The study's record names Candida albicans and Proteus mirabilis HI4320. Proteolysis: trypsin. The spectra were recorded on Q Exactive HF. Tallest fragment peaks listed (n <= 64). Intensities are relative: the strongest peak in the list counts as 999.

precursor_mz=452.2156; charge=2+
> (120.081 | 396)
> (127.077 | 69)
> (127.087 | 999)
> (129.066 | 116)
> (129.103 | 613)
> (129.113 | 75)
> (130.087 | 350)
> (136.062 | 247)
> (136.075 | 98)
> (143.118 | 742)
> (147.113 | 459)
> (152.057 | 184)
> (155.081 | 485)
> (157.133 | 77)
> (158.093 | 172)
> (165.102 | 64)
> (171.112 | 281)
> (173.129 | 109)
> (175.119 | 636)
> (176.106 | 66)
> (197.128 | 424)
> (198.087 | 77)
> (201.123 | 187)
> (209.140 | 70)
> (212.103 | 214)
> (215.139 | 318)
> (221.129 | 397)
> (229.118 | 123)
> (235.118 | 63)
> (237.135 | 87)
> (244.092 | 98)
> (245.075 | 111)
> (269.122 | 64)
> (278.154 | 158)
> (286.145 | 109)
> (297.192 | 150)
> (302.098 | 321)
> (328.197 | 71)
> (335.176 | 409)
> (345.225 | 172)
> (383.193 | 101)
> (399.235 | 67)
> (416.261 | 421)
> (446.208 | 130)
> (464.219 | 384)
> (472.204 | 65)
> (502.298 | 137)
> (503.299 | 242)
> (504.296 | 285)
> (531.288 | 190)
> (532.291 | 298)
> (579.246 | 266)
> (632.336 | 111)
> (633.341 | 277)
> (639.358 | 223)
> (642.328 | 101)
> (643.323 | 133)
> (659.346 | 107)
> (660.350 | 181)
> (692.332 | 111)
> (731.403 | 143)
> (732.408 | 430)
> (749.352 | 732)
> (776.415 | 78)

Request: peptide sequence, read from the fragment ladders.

The precursor ion at m/z 452.2156 carries charge 2+, so its neutral mass is 902.417 Da.

y series read C-terminus first; origin at water plus a proton (19.018):
y1 147.113: +128.095 = K
y2 278.154: +131.041 = M
y3 335.176: +57.022 = G
y4 464.219: +129.043 = E
y5 579.246: +115.027 = D
y6 692.332: +113.086 = L/I
y7 749.352: +57.020 = G
What remains between the final y ion and the whole peptide (MH+)? 154.07 = possibly G + P

b series, reading in from the N-terminus, initial value a proton (1.007):
b2 155.081: +154.074 = possibly G + P
b3 212.103: +57.022 = G

Reading, N- to C-terminus: <gap 154.074>GLDEGMK (unresolved stretches are given as masses). Mass does not tell L from I, so L stands for either.

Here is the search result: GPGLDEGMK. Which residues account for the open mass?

154.074 Da is GP, whose residues add up to 154.074.
The whole peptide comes to 902.417 Da, against 902.417 measured.

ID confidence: 0.99
Identified fragments: a2 (127.087) | y1-H2O (129.103) | y1-NH3 (130.087) | y1 (147.113) | b2 (155.081) | b3 (212.103) | y2 (278.154) | internal DEG (302.098) | y3 (335.176) | internal PGLD (383.193) | y4-H2O (446.208) | y4 (464.219) | y5 (579.246) | y6 (692.332) | y7 (749.352)
Probable second peptide in the scan: AVVESIQR (2+), giving b2 (171.112) | y1 (175.119) | y3 (416.261) | y4 (503.299) | y5 (632.336) | y6 (731.403)